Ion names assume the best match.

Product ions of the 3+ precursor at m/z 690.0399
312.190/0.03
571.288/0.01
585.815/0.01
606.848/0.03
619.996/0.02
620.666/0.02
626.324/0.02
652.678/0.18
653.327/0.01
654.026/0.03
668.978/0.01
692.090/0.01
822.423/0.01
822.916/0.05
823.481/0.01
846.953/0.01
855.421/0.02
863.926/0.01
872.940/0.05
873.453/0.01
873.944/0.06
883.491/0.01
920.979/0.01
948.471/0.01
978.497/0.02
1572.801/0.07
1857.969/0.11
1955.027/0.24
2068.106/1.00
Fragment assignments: 2068.106 precursor; 1955.027 y18; 1857.969 y17; 1572.801 y14; 872.940 y16++; 312.190 internal PIT; 606.848 y11++; 619.996 y17+++; 822.423 y15++; 920.979 y17-NH3++
Candidates: {"LPITAC[+57.0215]AEGVRPAILEAMR": "probable, 90%"}
Mods: carbamidomethylation on C6; Chemical formula: C89H154N26O26S2; Calculated mass: 2067.0969 Da; Error: +0.5 ppm; Explained intensity: 75%; Backbone bonds with an ion: 6 of 18; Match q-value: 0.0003; Protein match: 4-hydroxy-tetrahydrodipicolinate synthase (dapA, Q9A900); Protein positions: 271-289; Organism: Caulobacter vibrioides; Precursor neutral mass: 2067.098 Da; Order not fixed by the main ion series: C6-E8, G9-R19

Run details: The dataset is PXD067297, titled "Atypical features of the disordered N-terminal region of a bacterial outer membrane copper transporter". The biological material was derived from Caulobacter vibrioides NA1000. Recorded for this sample: strain: NA1000; medium: PYE. Protein digestion was performed with trypsin. Mass spectrometer: timsTOF Pro.